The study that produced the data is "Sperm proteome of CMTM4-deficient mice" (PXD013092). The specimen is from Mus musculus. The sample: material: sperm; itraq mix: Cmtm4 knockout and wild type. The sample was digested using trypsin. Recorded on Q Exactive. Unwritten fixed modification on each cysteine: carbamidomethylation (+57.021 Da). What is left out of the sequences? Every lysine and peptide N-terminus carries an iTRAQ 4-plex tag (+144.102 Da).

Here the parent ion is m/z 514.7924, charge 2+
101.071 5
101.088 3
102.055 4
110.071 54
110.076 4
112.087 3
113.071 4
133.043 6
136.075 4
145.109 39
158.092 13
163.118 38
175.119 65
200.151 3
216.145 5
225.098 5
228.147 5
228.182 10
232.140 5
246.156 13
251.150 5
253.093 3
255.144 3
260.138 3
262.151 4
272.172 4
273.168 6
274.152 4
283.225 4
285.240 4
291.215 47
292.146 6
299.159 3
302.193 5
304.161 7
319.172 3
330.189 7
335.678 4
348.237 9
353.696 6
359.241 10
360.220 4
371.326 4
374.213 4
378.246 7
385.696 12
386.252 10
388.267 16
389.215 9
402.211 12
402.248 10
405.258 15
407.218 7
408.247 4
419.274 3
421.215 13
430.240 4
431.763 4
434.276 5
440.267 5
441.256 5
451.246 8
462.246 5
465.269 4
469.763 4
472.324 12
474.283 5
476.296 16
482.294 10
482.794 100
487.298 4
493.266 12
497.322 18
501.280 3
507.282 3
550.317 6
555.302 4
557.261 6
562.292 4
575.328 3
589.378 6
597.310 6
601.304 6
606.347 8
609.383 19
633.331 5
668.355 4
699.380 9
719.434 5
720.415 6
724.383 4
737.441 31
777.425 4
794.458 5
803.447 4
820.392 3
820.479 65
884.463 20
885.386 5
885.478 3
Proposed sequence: M[+15.9949]QHLIAR (very high)
Mods: oxidation on M1
Matched intensity: 40%
Cleavages seen: 6 of 6
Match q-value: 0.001
From protein: Pyruvate kinase PKM (Pkm, P52480)
Organism: Mus musculus
Interpreted peaks: y1 +R (175.119); y2 +A (246.156); y3 +I (359.241); y4 +L (472.324); y5 +H (609.383); y6 +Q (737.441); b1 +M[+15.9949] (292.146); b3 +QH (557.261); b4++ +L (335.678); y1-NH3 (158.092); y2-H2O (228.147); y6-NH3 (720.415); b3-CH4SO (493.266); b4-CH4SO (606.347); b5-CH4SO (719.434); precursor-CH4SO++ (482.794); imm Q (101.071); imm H (110.071); imm R-NH3 (112.087); tag ion (145.109)